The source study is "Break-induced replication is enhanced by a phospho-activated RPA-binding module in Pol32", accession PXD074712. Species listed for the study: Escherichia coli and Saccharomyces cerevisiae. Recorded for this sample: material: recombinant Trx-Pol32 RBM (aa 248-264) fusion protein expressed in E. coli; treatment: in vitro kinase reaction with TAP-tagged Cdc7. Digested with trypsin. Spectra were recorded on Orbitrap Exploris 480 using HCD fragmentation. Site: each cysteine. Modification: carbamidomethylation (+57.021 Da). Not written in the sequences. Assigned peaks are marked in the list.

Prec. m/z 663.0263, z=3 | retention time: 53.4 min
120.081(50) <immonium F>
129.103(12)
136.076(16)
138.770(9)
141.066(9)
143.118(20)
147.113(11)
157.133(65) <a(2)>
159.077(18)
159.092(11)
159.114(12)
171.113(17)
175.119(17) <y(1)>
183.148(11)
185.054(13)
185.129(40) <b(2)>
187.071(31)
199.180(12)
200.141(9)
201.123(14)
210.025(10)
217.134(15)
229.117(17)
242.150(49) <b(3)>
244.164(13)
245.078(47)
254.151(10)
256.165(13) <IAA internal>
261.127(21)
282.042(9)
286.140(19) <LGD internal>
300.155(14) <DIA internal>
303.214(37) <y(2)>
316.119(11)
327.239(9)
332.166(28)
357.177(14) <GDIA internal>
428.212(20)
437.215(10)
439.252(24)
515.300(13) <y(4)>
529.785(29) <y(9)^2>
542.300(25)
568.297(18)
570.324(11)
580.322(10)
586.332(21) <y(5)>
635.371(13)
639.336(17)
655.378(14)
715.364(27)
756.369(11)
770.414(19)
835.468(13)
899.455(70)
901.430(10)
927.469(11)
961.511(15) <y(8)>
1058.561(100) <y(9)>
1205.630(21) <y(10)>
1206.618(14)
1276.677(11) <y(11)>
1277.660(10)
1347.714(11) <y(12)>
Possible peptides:
  ALGLGDIAAFPFVEAPDKR 99%
Modified residues: none
Monoisotopic mass: 1986.0575 Da
Precursor error: -0.2 ppm
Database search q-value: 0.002
Protein match: ATP-dependent RNA helicase HrpA (hrpA, P43329)
Species: Escherichia coli
Specificity: one end was not made by the enzyme
Order taken from the database: A1-L2, L4-I7, F12-E14, P16-D17